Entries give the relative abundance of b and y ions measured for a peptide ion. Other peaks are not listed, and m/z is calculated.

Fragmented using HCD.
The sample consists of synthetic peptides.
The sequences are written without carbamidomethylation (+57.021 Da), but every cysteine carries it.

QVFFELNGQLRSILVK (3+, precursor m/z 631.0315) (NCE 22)
- (147.113, 9) y(1)
- (228.134, 18) b(2)
- (246.181, 5) y(2)
- (375.203, 2) b(3)
- (507.327, 8) y(9)++
- (522.271, 1) b(4)
- (564.348, 23) y(10)++
- (620.890, 59) y(11)++
- (685.412, 70) y(12)++
- (758.946, 58) y(13)++
- (832.480, 100) y(14)++
- (882.014, 5) y(15)++

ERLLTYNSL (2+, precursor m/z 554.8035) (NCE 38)
- (132.102, 64) y(1)
- (219.134, 72) y(2)
- (286.151, 37) b(2)
- (307.187, 3) b(5)++
- (333.177, 5) y(3)
- (399.235, 26) b(3)
- (512.319, 58) b(4)
- (613.367, 100) b(5)
- (776.430, 83) b(6)
- (890.473, 97) b(7)
- (977.505, 11) b(8)

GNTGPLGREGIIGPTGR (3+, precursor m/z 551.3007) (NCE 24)
- (172.072, 14) b(2)
- (175.119, 1) y(1)
- (215.624, 11) y(4)++
- (232.140, 1) y(2)
- (244.135, 6) y(5)++
- (273.119, 11) b(3)
- (300.677, 20) y(6)++
- (330.141, 5) b(4)
- (333.188, 2) y(3)
- (357.219, 1) y(7)++
- (427.194, 1) b(5)
- (430.241, 32) y(4)
- (470.236, 3) b(10)++
- (487.262, 68) y(5)
- (526.778, 13) b(11)++
- (528.301, 2) y(10)++
- (540.278, 4) b(6)
- (556.812, 33) y(11)++
- (583.320, 8) b(12)++
- (600.346, 34) y(6)
- (611.831, 7) b(13)++
- (613.354, 5) y(12)++
- (661.881, 100) y(13)++
- (690.391, 90) y(14)++
- (713.430, 1) y(7)
- (739.392, 1) b(16)++
- (740.915, 46) y(15)++
- (753.400, 1) b(8)
- (770.452, 2) y(8)
- (899.495, 1) y(9)
- (939.464, 3) b(10)
- (1052.548, 14) b(11)
- (1165.632, 1) b(12)
- (1222.654, 1) b(13)

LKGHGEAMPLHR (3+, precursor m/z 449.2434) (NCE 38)
- (156.593, 1) y(2)++
- (175.119, 35) y(1)
- (213.135, 1) y(3)++
- (242.186, 1) b(2)
- (247.148, 1) b(5)++
- (261.661, 18) y(4)++
- (299.208, 1) b(3)
- (311.669, 5) b(6)++
- (312.178, 26) y(2)
- (347.188, 6) b(7)++
- (412.708, 1) b(8)++
- (425.262, 24) y(3)
- (436.267, 2) b(4)
- (461.234, 1) b(9)++
- (493.288, 1) b(5)
- (522.315, 100) y(4)
- (524.261, 4) y(9)++
- (552.772, 2) y(10)++
- (586.306, 1) b(11)++
- (616.819, 2) y(11)++
- (622.331, 4) b(6)
- (653.355, 7) y(5)
- (693.368, 13) b(7)
- (724.392, 11) y(6)
- (824.408, 3) b(8)
- (853.435, 3) y(7)
- (910.456, 17) y(8)
- (1104.537, 1) y(10)

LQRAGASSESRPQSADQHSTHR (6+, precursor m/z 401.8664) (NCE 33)
- (175.119, 42) y(1)
- (312.178, 19) y(2)
- (319.162, 30) y(5)++
- (383.191, 9) y(6)++
- (413.226, 43) y(3)
- (440.705, 25) y(7)++
- (500.258, 100) y(4)
- (502.910, 47) y(13)+++
- (519.739, 13) y(9)++
- (526.310, 15) b(5)
- (545.924, 16) y(14)+++
- (574.935, 9) y(15)+++
- (597.347, 26) b(6)
- (637.316, 32) y(5)
- (684.379, 10) b(7)

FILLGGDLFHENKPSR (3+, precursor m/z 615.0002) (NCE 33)
- (175.119, 11) y(1)
- (261.160, 64) b(2)
- (359.204, 21) y(3)
- (374.244, 21) b(3)
- (434.225, 12) y(7)++
- (487.299, 5) y(4)
- (507.759, 6) y(8)++
- (564.301, 18) y(9)++
- (601.342, 10) y(5)
- (621.815, 4) y(10)++
- (650.326, 16) y(11)++
- (678.836, 100) y(12)++
- (730.384, 19) y(6)
- (735.378, 69) y(13)++
- (791.920, 90) y(14)++
- (848.462, 5) y(15)++
- (867.443, 18) y(7)
- (1014.512, 10) y(8)
- (1356.666, 5) y(12)
- (1356.695, 5) b(12)

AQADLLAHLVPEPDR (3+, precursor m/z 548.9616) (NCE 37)
- (175.119, 29) y(1)
- (200.103, 39) b(2)
- (387.199, 42) y(3)
- (413.227, 6) y(7)++
- (481.756, 15) y(8)++
- (613.294, 100) y(5)
- (687.872, 5) y(12)++
- (712.362, 45) y(6)
- (723.391, 11) y(13)++
- (825.446, 41) y(7)
- (962.505, 25) y(8)
- (1033.542, 21) y(9)

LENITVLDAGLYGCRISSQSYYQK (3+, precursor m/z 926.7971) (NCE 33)
- (147.113, 13) y(1)
- (243.134, 68) b(2)
- (275.171, 20) y(2)
- (357.177, 100) b(3)
- (438.235, 26) y(3)
- (470.261, 10) b(4)
- (571.309, 8) b(5)
- (601.298, 11) y(4)
- (670.377, 7) b(6)
- (688.330, 11) y(5)
- (738.849, 8) y(12)++
- (820.380, 9) y(13)++
- (876.922, 7) y(14)++
- (894.969, 9) b(16)++
- (903.421, 6) y(7)
- (905.433, 23) y(15)++
- (940.952, 49) y(16)++
- (990.453, 19) y(8)
- (998.465, 21) y(17)++
- (1055.007, 56) y(18)++
- (1104.541, 35) y(19)++
- (1155.065, 58) y(20)++
- (1211.607, 14) y(21)++
- (1268.629, 10) y(22)++
- (1476.690, 10) y(12)

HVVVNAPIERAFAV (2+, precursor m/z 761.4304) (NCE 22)
- (189.123, 2) y(2)
- (237.135, 100) b(2)
- (336.203, 37) b(3)
- (435.271, 29) b(4)
- (549.314, 14) b(5)
- (558.320, 3) b(10)++
- (563.330, 5) y(5)
- (593.833, 10) y(11)++
- (593.838, 10) b(11)++
- (620.352, 32) b(6)
- (667.372, 51) b(12)++
- (692.373, 4) y(6)
- (692.901, 3) y(13)++
- (702.891, 69) b(13)++
- (830.488, 2) b(8)
- (902.509, 38) y(8)
- (959.531, 3) b(9)
- (973.547, 14) y(9)
- (1087.589, 27) y(10)
- (1186.658, 32) y(11)
- (1186.669, 32) b(11)
- (1285.726, 71) y(12)
- (1384.795, 7) y(13)

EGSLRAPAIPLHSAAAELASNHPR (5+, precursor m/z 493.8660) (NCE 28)
- (175.119, 4) y(1)
- (205.119, 2) y(3)++
- (272.172, 16) y(2)
- (305.656, 6) y(5)++
- (341.175, 12) y(6)++
- (397.717, 13) y(7)++
- (409.231, 7) y(3)
- (454.229, 24) y(13)+++
- (462.238, 7) y(8)++
- (491.923, 6) y(14)+++
- (496.780, 2) b(10)++
- (497.757, 4) y(9)++
- (523.274, 8) y(4)
- (524.274, 100) y(15)+++
- (533.275, 4) y(10)++
- (561.969, 7) y(16)+++
- (568.794, 4) y(11)++
- (610.306, 33) y(5)
- (612.310, 14) y(12)++
- (617.999, 8) y(18)+++
- (619.339, 5) b(19)+++
- (648.350, 9) b(20)+++
- (680.839, 18) y(13)++
- (681.343, 34) y(6)
- (736.404, 11) b(15)++
- (737.381, 7) y(14)++
- (764.401, 66) b(23)+++
- (782.416, 4) b(8)
- (785.908, 11) y(15)++
- (794.427, 8) y(7)
- (923.469, 3) y(8)

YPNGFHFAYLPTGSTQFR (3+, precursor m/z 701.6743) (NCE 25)
- (175.119, 1) y(1)
- (432.188, 2) b(4)
- (432.195, 2) b(7)++
- (447.227, 80) y(8)++
- (467.714, 26) b(8)++
- (503.769, 6) y(9)++
- (549.246, 33) b(9)++
- (605.788, 15) b(10)++
- (638.326, 5) y(5)
- (695.347, 23) y(6)
- (716.315, 2) b(6)
- (796.395, 18) y(7)
- (863.383, 2) b(7)
- (893.448, 100) y(8)
- (934.421, 14) b(8)
- (970.476, 2) y(17)++
- (1006.532, 5) y(9)
- (1097.484, 24) b(9)
- (1169.595, 5) y(10)
- (1210.568, 36) b(10)

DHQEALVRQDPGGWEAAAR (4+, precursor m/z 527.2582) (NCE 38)
- (127.050, 6) b(2)++
- (175.119, 60) y(1)
- (246.156, 18) y(2)
- (253.093, 75) b(2)
- (317.193, 41) y(3)
- (381.152, 17) b(3)
- (388.230, 100) y(4)
- (475.246, 7) b(8)++
- (509.267, 3) y(14)+++
- (510.194, 6) b(4)
- (517.273, 81) y(5)
- (539.275, 10) b(9)++
- (579.270, 6) y(11)++
- (581.231, 10) b(5)
- (596.789, 40) b(10)++
- (597.280, 21) b(16)+++
- (673.826, 9) b(12)++
- (694.315, 9) b(6)
- (702.337, 19) b(13)++
- (703.352, 9) y(6)
- (1192.571, 5) b(10)

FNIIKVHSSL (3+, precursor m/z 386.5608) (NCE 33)
- (110.071, 45) imm H
- (132.102, 64) y(1)
- (219.134, 34) y(2)
- (262.119, 100) b(2)
- (306.166, 8) y(3)
- (335.698, 6) y(6)++
- (375.203, 12) b(3)
- (392.240, 13) y(7)++
- (426.758, 6) b(7)++
- (443.225, 69) y(4)
- (448.782, 3) y(8)++
- (488.287, 6) b(4)
- (542.293, 28) y(5)
- (670.388, 69) y(6)
- (783.472, 52) y(7)

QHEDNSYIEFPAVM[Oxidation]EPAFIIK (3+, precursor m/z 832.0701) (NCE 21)
- (147.113, 7) y(1)
- (260.197, 13) y(2)
- (373.281, 5) y(3)
- (437.670, 5) b(7)++
- (494.212, 8) b(8)++
- (532.296, 5) y(9)++
- (558.733, 30) b(9)++
- (616.341, 100) y(11)++
- (632.267, 12) b(10)++
- (680.794, 3) b(11)++
- (688.439, 13) y(6)
- (689.876, 26) y(12)++
- (716.312, 4) b(12)++
- (765.847, 8) b(13)++
- (817.482, 9) y(7)
- (874.333, 13) b(7)
- (964.517, 22) y(8)
- (987.417, 12) b(8)
- (1063.586, 8) y(9)
- (1116.459, 27) b(9)
- (1134.623, 8) y(10)
- (1231.676, 49) y(11)
- (1263.528, 30) b(10)
- (1378.744, 4) y(12)